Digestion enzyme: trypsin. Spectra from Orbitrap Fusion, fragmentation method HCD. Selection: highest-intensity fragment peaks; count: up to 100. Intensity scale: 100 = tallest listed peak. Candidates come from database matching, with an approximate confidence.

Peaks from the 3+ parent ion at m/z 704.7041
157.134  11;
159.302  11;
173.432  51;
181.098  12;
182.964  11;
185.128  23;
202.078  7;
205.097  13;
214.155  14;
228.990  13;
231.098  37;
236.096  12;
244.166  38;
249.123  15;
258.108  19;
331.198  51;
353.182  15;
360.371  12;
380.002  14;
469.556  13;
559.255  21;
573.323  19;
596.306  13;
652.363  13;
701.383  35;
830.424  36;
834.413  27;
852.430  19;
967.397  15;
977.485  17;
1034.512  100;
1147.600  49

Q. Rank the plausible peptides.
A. LATFYQQILGFEQIESPK (very high)

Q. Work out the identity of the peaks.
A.
m/z 1034.51: y9
m/z 331.20: y3
m/z 1147.60: y10
m/z 244.17: y2
m/z 830.42: y7
m/z 701.38: y6
m/z 834.41: b7-H2O
m/z 185.13: b2
m/z 573.32: y5
m/z 258.11: internal-EQ
m/z 852.43: b7
m/z 977.49: y8
m/z 249.12: internal-TF
m/z 205.10: internal-GF
m/z 596.31: b5
m/z 157.13: a2

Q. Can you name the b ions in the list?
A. b2, b5 and b7.

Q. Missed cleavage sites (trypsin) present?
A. Missed cleavages: none.

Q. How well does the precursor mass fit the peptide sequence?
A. The m/z should be 704.7052 in theory, so the error is -1.6 ppm.

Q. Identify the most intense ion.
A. The m/z 1034.512 peak is y9, meaning the last 9 residues (GFEQIESPK), charge 1+.